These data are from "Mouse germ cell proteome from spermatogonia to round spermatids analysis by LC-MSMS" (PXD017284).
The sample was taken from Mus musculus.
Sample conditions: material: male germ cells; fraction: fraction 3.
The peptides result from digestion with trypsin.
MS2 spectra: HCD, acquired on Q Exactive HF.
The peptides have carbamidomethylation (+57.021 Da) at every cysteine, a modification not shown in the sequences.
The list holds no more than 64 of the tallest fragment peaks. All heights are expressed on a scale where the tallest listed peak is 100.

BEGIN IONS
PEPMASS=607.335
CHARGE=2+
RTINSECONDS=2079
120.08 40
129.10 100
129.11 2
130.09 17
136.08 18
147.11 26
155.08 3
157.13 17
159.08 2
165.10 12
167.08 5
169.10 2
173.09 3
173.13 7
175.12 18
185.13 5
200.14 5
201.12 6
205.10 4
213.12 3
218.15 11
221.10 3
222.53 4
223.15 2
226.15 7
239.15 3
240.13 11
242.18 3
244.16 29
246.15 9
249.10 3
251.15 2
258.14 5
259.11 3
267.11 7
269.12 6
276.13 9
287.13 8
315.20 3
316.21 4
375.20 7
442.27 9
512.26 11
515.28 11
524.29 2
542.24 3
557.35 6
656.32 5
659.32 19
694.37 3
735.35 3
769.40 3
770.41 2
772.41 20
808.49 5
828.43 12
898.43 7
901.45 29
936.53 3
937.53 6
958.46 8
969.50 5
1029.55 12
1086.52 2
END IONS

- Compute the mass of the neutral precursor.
  1212.655 Da, from (m/z − 1.00728) × 2.

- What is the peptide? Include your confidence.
  ALKELFHEAR - secure, 99%

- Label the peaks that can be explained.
  120.08 = immonium F, 129.11 = immonium R, 157.13 = a(2)+, 175.12 = y(1)+, 185.13 = b(2)+, 246.15 = y(2)+, 375.20 = y(3)+, 442.27 = b(4)+, 512.26 = y(4)+, 515.28 = y(8)++, 659.32 = y(5)+, 772.41 = y(6)+, 901.45 = y(7)+, 1029.55 = y(8)+